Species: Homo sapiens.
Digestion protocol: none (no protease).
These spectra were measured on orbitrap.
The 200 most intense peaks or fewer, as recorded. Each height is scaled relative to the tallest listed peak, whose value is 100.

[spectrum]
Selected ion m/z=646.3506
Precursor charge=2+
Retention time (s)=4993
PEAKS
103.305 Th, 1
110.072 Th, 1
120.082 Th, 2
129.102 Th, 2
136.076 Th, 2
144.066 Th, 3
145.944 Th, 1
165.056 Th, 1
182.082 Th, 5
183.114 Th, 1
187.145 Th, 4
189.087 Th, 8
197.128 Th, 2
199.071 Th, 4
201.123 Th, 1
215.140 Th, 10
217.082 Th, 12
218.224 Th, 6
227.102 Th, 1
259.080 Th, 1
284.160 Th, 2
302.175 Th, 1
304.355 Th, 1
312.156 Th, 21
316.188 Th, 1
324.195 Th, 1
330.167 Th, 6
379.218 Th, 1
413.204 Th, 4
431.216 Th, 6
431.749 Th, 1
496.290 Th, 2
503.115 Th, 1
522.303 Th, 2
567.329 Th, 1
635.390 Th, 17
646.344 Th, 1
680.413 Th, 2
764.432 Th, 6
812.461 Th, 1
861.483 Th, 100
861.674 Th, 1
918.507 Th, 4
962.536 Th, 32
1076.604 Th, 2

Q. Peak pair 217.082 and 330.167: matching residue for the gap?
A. Measured gap 113.085 versus residue mass 113.084: a match to leucine or isoleucine (L/I).

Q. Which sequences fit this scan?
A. DTITPEIRALY (0.99)

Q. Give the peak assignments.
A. 861.483 y7 | 962.536 y8 | 312.156 b3-H2O | 635.390 y5 | 217.082 b2 | 215.140 TI internal | 189.087 a2 | 431.216 b4 | 330.167 b3 | 764.432 y6 | 182.082 y1 | 413.204 b4-H2O | 199.071 b2-H2O | 187.145 TI-CO internal | 680.413 PEIRAL internal | 496.290 PEIR internal | 522.303 y4 | 136.076 imm Y | 197.128 TI-H2O internal | 567.329 PEIRA internal | 227.102 PE internal | 316.188 TIT internal | 302.175 a3

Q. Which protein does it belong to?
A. Non-homologous end joining factor IFFO1 (IFFO1, Q0D2I5), residues 232 to 242; number of other genes with the same peptide: 1.

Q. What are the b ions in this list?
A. b2, b3 and b4.

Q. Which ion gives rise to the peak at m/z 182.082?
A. The annotation at m/z 182.082 is y1, which stands for the last residue (Y), charge 1+.

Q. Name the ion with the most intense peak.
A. The peak at m/z 861.483 is the ion y7, which here means the last 7 residues (PEIRALY), charge 1+.